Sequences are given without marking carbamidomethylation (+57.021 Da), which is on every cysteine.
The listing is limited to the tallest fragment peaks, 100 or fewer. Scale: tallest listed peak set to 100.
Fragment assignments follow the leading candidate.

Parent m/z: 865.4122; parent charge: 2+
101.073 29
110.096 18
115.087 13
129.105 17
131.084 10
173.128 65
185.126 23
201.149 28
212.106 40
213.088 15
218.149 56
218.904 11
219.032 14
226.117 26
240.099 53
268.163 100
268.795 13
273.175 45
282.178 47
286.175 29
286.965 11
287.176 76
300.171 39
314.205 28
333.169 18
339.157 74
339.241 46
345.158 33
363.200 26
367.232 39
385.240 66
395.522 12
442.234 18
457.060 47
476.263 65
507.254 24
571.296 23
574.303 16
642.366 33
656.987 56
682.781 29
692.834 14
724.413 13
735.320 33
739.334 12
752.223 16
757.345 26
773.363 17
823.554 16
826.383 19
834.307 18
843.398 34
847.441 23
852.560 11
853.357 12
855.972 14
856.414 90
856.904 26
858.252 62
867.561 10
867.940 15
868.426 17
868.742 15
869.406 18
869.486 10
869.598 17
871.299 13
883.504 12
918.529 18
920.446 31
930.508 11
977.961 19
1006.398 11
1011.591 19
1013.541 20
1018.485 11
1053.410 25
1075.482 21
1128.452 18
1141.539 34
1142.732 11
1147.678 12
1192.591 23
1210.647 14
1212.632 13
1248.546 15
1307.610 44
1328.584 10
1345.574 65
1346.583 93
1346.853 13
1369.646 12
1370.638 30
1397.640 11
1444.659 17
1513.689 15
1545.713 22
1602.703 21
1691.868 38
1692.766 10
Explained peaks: y(2) 218.149, y(8) 1006.398, y(10) 1248.546, y(11) 1345.574, y(12) 1444.659, y(13) 1545.713, y(13)^2+ 773.363, b(2) 185.126, b(3) 286.175, b(4) 385.240, b(7) 724.413, b(11) 1212.632, b(3)-18 268.163, b(4)-18 367.232, precursor-18^2+ 856.414, precursor-17^2+ 856.904, LTV internal 314.205, y(11) 13C 1346.583
Peptide matches:
- ALTVPELTQQMFDAK and a calcium ion in place of two protons (+37.947 Da), position not fixed by the fragments [90%]

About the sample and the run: Protease: trypsin. Spectra were acquired by CID fragmentation.